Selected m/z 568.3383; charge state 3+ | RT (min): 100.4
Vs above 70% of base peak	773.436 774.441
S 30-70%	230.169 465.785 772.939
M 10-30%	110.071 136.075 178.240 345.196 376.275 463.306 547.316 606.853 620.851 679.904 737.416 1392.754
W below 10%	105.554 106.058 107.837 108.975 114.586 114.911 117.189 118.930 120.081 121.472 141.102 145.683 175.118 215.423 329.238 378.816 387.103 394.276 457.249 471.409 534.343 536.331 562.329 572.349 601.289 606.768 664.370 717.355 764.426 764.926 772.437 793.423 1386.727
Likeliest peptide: [+229.1629]-DLK[+229.1629]DYFSK[+229.1629] - secure
Modified residues: a TMT 6/10/11-plex tag on the N-terminus, a TMT 6/10/11-plex tag on K3 and a TMT 6/10/11-plex tag on K8
Calculated monoisotopic mass: 1701.9910 Da
Mass error: +1.2 ppm
Bonds covered: 5 of 7
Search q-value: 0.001
Organism: Felis catus
Residues whose order the peaks leave open: L2-D4
Peak identities:
  120.081 imm F
  136.075 imm Y
  230.169 whole tag
  345.196 b1
  376.275 y1
  463.306 y2
  465.785 b4^2
  547.316 b5^2
  562.329 precursor-H2O^3
  620.851 b6^2
  664.370 b7^2
  679.904 y7^2
  773.436 y4

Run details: Derived from Felis catus. Experimental condition: material: kidney medulla. Protease used: trypsin. Data were collected on Orbitrap Fusion Lumos.